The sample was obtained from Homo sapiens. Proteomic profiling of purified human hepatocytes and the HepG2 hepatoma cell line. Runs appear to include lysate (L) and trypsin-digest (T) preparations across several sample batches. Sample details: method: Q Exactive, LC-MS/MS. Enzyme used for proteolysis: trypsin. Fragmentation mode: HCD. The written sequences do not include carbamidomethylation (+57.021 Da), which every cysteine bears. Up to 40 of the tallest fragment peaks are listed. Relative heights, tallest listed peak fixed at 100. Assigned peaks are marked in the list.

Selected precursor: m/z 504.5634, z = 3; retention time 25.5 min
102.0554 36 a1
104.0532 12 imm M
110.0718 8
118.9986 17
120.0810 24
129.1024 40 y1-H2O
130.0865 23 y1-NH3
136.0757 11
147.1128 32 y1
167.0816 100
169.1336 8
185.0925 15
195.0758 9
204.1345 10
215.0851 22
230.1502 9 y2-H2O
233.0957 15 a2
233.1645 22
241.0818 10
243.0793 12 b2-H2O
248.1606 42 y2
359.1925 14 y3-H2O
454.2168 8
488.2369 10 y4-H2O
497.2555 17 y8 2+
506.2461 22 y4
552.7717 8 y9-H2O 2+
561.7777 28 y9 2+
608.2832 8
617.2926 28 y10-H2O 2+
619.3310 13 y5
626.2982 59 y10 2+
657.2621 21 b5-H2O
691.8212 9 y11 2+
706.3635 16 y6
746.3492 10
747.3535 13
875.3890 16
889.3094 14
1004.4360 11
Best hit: EMEERMSLEETK
How sure: confident, 99%
Mods: none | Elemental formula: C60H102N16O25S2 | Share of listed intensity explained: 58% | Backbone bonds with an ion: 9 of 11 | Protein match: G protein pathway suppressor 2 (GPS2, Q13227) | Species: Homo sapiens | Order not shown by the fragments: R5-M6